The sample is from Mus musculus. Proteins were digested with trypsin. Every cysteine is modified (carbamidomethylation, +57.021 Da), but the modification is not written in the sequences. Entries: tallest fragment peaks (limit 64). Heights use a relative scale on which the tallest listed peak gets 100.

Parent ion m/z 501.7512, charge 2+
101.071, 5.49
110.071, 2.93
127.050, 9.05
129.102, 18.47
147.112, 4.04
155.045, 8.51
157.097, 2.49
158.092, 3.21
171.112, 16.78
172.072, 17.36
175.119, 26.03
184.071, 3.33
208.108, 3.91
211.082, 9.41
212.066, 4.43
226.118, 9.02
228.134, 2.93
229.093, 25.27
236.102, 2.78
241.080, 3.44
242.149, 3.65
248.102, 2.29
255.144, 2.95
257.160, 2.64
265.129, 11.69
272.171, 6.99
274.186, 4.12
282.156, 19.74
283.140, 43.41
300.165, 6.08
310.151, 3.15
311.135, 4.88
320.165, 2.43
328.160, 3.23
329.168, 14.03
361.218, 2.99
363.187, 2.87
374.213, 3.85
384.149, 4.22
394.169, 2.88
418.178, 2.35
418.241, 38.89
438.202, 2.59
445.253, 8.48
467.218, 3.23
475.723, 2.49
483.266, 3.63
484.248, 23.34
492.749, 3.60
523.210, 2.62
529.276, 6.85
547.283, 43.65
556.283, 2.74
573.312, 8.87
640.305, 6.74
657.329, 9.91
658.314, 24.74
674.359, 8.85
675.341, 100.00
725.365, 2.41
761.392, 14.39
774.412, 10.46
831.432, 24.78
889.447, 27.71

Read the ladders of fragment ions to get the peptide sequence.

The precursor at m/z 501.7512 with charge 2+ has a neutral mass of 1001.488 Da.

The y series is read from the C-terminus and starts from water plus a proton (19.018):
y1 175.119: +156.101 = R
y2 274.186: +99.067 = V
y3 361.218: +87.032 = S
y4 418.241: +57.023 = G
y5 547.283: +129.042 = E
y6 675.341: +128.058 = Q
y7 774.412: +99.071 = V
y8 831.432: +57.020 = G
Subtracting the last y ion from MH+: 171.06 = perhaps G + N (order unknown)

Stepping through the b ions from the N-terminus, beginning from a proton (1.007):
b2 172.072: +171.065 = perhaps G + N (order unknown)
b3 229.093: +57.021 = G
b4 328.160: +99.067 = V

These steps get as far as <gap 171.065>GVQEGSVR, leaving the gaps open.

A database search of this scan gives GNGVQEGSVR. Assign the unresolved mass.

The gap of 171.065 is GN, calculated 171.064.
Calculated mass 1001.489 Da; observed 1001.488 Da.

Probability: 99%
Interpreted peaks: 101.071 imm. Q; 129.102 int(GV-CO); 155.045 b2-NH3; 157.097 int(GV); 158.092 y1-NH3; 172.072 b2; 175.119 y1; 211.082 b3-H2O; 212.066 b3-NH3; 228.134 int(VQ); 229.093 b3; 257.160 y2-NH3; 274.186 y2; 300.165 a4; 310.151 b4-H2O; 311.135 b4-NH3; 328.160 b4; 329.168 y6-H2O^2+; 361.218 y3; 418.241 y4; 492.749 p-H2O^2+; 529.276 y5-H2O; 547.283 y5; 657.329 y6-H2O; 658.314 y6-NH3; 675.341 y6; 774.412 y7; 831.432 y8
Likely co-fragmented peptide: IGASTQAAQR (2+, m/z 501.77): 171.112 b2; 242.149 b3; 374.213 y3; 445.253 y4; 573.312 y5; 674.359 y6; 761.392 y7; 889.447 y9